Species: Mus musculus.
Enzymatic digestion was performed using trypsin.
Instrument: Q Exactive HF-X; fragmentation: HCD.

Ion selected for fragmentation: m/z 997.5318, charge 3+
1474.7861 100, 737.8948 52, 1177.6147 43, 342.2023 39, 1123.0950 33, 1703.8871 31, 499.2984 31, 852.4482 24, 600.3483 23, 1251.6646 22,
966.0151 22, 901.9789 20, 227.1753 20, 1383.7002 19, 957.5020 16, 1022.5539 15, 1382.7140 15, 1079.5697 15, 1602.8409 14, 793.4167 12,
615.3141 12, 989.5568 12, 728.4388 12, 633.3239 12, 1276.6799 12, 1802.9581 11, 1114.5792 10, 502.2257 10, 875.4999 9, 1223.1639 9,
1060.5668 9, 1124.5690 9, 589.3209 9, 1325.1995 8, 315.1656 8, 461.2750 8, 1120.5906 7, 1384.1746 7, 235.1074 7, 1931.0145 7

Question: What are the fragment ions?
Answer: y14 = 1474.7861 | y14 2+ = 737.8948 | y11 = 1177.6147 | b3 = 342.2023 | y21 2+ = 1123.0950 | y16 = 1703.8871 | y5 = 499.2984 | y16 2+ = 852.4482 | y6 = 600.3483 | y24 2+ = 1251.6646 | y18 2+ = 966.0151 | y17 2+ = 901.9789 | b2 = 227.1753 | y18-NH3 2+ = 957.5020 | y19 2+ = 1022.5539 | y26 2+ = 1382.7140 | y20 2+ = 1079.5697 | y15 = 1602.8409 | y15-NH3 2+ = 793.4167 | b6-H2O = 615.3141 | y9 = 989.5568 | y7 = 728.4388 | b6 = 633.3239 | y12 = 1276.6799 | y17 = 1802.9581 | y21-NH3 2+ = 1114.5792 | y8 = 875.4999 | y23 2+ = 1223.1639 | b10 = 1060.5668 | y25 2+ = 1325.1995 | internal LSN = 315.1656 | y10 = 1120.5906 | y18 = 1931.0145

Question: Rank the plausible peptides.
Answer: LLDFGSLSNLQVTQPTVGMNFKTPRGAV
Est. probability: 0.99